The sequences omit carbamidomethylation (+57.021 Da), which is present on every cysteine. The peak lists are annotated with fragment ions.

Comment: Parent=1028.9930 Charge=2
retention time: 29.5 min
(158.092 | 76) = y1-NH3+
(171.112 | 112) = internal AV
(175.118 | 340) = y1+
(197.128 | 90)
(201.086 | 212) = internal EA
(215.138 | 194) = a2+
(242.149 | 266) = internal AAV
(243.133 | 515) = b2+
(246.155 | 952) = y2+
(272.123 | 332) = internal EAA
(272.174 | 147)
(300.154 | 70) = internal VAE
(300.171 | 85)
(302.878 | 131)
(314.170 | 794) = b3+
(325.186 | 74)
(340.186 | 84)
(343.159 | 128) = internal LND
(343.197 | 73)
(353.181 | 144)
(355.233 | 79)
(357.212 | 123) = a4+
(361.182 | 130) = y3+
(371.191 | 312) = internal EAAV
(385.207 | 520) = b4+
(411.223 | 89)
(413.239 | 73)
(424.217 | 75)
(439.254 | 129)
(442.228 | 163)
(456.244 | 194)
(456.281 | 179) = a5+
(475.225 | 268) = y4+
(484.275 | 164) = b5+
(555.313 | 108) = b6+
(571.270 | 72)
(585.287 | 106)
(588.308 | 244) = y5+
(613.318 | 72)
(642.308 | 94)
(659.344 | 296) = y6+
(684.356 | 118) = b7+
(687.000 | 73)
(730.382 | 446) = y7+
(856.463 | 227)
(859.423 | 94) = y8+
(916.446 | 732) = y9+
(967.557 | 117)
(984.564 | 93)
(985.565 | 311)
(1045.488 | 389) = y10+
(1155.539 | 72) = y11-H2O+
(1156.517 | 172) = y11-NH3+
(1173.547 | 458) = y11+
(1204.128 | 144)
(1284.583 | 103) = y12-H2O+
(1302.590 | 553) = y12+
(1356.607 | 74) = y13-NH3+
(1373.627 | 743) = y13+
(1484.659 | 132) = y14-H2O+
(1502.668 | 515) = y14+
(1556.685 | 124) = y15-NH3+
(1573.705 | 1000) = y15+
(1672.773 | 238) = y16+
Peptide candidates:
1) LEAAVAEAEQQ(+0.98)GEAALNDAR - very strong, 99%
Modifications: deamidation on Q11
Elemental formula: C84H137N25O35
Calculated mass: 2055.9709 Da
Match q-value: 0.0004
Measured neutral mass: 2055.971 Da

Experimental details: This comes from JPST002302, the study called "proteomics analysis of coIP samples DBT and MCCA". The sample derives from Mus musculus. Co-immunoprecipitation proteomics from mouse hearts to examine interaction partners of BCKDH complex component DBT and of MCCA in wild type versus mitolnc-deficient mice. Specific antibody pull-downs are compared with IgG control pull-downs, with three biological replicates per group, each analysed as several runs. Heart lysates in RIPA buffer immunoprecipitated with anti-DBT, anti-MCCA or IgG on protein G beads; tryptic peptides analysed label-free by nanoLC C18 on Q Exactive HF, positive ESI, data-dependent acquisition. Recorded for this sample: genotype: wild type; treatment: anti-MCCA antibody pull-down. Digested with trypsin. Fragmentation was done with HCD.